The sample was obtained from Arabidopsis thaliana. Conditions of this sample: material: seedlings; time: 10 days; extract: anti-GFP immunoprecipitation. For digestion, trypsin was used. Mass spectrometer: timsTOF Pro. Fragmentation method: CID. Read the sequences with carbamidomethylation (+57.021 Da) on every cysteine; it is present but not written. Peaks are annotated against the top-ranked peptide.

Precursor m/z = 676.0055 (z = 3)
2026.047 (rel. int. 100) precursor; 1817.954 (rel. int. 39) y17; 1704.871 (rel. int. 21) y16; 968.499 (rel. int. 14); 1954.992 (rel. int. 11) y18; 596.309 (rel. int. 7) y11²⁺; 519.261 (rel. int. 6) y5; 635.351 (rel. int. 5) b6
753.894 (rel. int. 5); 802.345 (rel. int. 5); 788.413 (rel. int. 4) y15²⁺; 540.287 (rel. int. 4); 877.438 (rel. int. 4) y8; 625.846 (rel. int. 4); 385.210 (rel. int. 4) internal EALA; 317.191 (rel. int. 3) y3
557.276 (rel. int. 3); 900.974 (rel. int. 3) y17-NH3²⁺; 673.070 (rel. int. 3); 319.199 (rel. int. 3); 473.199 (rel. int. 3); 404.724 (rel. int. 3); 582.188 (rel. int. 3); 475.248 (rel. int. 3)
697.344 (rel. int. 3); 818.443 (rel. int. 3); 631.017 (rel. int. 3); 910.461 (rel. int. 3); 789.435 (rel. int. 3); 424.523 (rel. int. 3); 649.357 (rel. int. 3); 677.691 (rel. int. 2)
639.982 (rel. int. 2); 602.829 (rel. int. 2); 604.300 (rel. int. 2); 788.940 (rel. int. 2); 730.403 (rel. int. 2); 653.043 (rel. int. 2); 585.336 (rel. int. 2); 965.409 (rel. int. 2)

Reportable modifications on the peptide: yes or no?
No modifications to list.

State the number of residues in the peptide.
A total of 19 residues.

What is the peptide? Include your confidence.
AHLEALAEKDATEKSDAAR
Est. probability: 90%

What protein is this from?
Ubiquitin carboxyl-terminal hydrolase-related protein (At3g47910, F4JCR3), residues 907 to 925 (shared; other genes: 9).